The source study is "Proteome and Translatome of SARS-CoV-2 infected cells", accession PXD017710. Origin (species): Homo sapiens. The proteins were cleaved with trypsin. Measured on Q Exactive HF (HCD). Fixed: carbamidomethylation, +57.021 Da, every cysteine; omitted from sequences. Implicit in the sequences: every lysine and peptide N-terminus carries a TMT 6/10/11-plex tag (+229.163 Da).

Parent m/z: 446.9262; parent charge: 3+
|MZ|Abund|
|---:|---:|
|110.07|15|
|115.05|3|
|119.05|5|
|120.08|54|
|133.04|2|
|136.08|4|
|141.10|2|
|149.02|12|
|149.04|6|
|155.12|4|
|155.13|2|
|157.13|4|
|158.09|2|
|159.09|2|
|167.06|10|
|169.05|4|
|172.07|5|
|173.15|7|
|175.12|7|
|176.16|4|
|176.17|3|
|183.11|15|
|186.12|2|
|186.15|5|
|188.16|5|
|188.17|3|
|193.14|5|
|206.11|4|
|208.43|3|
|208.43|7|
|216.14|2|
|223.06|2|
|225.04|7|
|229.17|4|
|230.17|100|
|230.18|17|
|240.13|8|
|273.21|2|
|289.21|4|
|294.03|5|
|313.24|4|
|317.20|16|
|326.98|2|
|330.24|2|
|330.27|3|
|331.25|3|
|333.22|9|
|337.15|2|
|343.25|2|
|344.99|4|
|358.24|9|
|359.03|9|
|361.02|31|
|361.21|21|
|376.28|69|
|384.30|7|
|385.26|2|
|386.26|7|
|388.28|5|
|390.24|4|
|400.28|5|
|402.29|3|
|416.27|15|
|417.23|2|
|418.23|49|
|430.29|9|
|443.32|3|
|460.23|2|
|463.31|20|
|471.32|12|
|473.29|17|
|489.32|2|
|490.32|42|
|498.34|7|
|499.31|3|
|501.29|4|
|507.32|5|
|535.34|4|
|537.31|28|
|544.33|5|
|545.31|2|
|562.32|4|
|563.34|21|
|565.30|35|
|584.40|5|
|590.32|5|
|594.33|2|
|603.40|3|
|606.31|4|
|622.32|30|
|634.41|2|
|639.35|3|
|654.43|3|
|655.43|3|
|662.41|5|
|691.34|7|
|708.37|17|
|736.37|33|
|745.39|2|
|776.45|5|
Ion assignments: 376.28: y1; 490.32: y2; 603.40: y3; 361.21: b1; 418.23: b2; 565.30: b3; 622.32: b4; 736.37: b5; 473.29: y2-NH3; 333.22: a1; 390.24: a2; 537.31: a3; 594.33: a4; 708.37: a5; 120.08: immonium F; 230.17: intact tag
Proposed sequence: MGFGNLNK
Match probability: 99%
Other contenders: none
Modifications: only the fixed ones; Formula: C54[13C]8H101N13[15N]2O15S; Calculated monoisotopic mass: 1337.7531 Da; Precursor mass error: +2.7 ppm; Intensity explained: 51%; Cleavages seen: 7 of 7; Protein: Lysine-specific histone demethylase 1A (KDM1A, O60341); Residues: 654-661; Neutral mass: 1337.757 Da; Stretches of unproven order: none